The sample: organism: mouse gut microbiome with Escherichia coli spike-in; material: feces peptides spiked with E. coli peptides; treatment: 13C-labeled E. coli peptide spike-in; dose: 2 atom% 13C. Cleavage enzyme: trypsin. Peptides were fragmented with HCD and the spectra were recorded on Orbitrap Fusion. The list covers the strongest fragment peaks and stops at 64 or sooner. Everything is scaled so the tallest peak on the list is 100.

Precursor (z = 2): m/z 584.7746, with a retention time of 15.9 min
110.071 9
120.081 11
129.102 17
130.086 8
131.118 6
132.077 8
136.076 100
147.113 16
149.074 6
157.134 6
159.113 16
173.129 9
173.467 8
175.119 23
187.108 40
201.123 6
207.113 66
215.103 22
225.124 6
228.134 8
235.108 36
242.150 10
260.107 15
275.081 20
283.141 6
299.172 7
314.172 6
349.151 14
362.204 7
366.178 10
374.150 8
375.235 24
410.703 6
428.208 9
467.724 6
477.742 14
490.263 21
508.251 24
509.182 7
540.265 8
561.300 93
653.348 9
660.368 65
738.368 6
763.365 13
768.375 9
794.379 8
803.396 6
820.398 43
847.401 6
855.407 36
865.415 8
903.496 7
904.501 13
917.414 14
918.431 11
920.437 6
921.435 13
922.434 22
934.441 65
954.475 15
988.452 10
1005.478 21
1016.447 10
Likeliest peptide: YANC[Carbamidomethyl]VADTVR, confident
PTMs: carbamidomethylation on C4; Cleavages seen: 8 of 9; Measured neutral mass: 1167.535 Da; Order taken from the database: T8-V9
Annotated peaks: 175.12 = y1, 375.24 = y3, 490.26 = y4, 561.30 = y5, 660.37 = y6, 820.40 = y7, 410.70 = y7++, 934.44 = y8, 467.72 = y8++, 1005.48 = y9, 235.11 = b2, 349.15 = b3, 509.18 = b4, 917.41 = y8-NH3, 988.45 = y9-NH3, 207.11 = a2, 173.13 = int. TV-CO, 201.12 = int. TV, 260.11 = int. C[Carbamidomethyl]V, 275.08 = int. NC[Carbamidomethyl], 374.15 = int. NC[Carbamidomethyl]V, 136.08 = immonium Y